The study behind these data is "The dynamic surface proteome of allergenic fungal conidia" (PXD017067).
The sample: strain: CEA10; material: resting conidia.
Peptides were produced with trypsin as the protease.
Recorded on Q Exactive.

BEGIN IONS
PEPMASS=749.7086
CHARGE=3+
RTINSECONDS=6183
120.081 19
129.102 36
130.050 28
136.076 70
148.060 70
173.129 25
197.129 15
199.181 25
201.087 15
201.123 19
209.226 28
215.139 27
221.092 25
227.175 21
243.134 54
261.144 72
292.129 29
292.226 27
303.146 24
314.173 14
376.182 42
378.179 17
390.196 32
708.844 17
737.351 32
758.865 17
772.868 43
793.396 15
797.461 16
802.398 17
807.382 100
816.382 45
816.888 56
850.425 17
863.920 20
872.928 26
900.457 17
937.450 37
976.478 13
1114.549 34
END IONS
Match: YGAEEKLSHVSTGGGASLELLE
Confidence: confident
Other contenders: -
Mass error: -1.2 ppm
Intensity explained: 69%
Backbone bonds with an ion: 11 of 21
Measured neutral mass: 2246.104 Da
Specificity: one end was not made by the enzyme
Stretches of unproven order: Y1-G2, E4-V10, S11-G14
Assigned peaks: 807.382 [b17-H2O²⁺], 261.144 [y2], 148.060 [y1], 136.076 [imm. Y], 816.888 [b17²⁺ M+1], 243.134 [y2-H2O], 816.382 [b17²⁺], 772.868 [b16²⁺], 937.450 [b19²⁺], 1114.549 [b10], 737.351 [b15²⁺], 292.129 [b3], 130.050 [y1-H2O], 872.928 [b18²⁺], 199.181 [LL-CO internal], 173.129 [LS-CO internal], 221.092 [b2], 227.175 [LL internal], 863.920 [b18-H2O²⁺], 201.123 [LS internal], 708.844 [b14²⁺], 201.087 [AE internal]